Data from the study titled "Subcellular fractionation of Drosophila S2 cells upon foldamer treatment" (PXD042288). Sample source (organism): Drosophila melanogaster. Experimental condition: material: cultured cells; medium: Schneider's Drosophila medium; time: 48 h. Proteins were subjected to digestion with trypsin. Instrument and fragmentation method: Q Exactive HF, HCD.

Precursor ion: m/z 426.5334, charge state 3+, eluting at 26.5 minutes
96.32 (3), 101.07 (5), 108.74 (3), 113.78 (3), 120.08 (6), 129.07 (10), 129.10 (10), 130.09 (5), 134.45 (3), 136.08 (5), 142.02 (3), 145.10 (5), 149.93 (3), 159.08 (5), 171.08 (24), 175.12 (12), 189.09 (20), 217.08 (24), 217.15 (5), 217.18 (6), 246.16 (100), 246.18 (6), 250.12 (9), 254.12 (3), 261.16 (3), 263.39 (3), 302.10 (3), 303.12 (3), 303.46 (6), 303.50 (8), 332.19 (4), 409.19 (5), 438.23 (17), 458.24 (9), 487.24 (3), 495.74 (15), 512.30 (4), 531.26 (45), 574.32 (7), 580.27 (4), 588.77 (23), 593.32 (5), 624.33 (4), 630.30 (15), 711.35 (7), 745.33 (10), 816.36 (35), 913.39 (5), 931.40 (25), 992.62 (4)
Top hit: TDADFNRPDAR (confident)
Chemical formula: C52H80N18O20; Monoisotopic mass: 1276.5796 Da; Explained intensity: 51%; Cleavages seen: 7 of 10; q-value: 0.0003; Source protein: Uncharacterized protein, isoform G (Dmel\CG12065, A0A6H2EDG9); Protein positions: 571-581
What each peak is:
m/z 120.08: F immonium
m/z 175.12: y1
m/z 189.09: a2
m/z 217.08: b2
m/z 246.16: y2
m/z 302.10: DAD internal
m/z 438.23: y7++
m/z 458.24: y4
m/z 495.74: y8++
m/z 531.26: y9++
m/z 588.77: y10++
m/z 711.35: y6-NH3